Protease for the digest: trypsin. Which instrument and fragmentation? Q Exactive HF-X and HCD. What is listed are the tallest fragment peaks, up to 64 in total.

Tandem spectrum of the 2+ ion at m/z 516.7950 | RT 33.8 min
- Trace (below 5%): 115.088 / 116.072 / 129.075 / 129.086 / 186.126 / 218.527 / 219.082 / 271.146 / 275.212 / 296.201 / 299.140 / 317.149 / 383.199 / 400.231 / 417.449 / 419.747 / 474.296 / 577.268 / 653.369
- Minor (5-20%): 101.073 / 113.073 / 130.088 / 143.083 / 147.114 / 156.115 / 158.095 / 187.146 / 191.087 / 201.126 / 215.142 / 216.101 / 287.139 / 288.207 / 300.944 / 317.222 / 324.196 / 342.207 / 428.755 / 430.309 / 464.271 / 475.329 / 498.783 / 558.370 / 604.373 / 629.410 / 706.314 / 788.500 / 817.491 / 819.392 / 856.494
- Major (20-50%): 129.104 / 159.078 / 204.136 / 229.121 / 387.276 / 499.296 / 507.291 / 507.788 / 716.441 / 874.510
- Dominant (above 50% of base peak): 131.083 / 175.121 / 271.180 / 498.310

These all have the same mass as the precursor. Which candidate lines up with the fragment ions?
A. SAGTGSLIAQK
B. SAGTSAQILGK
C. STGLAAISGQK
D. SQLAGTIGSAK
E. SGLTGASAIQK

Best fit: B
The number of matched b and y ions is 7 for A, 12 for B, 1 for C, 3 for D and 1 for E.

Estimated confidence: 99%
Fragment matches:
147.114	y1
204.136	y2
317.222	y3
430.309	y4
558.370	y5
629.410	y6
716.441	y7
817.491	y8
874.510	y9
159.078	b2
216.101	b3
317.149	b4
129.104	y1-18
130.088	y1-17
186.126	y2-18
856.494	y9-18
428.755	y9-18(2+)
464.271	y10-18(2+)
299.140	b4-18
131.083	a2
507.788	precursor-18(2+)
287.139	SAQ internal
101.073	imm Q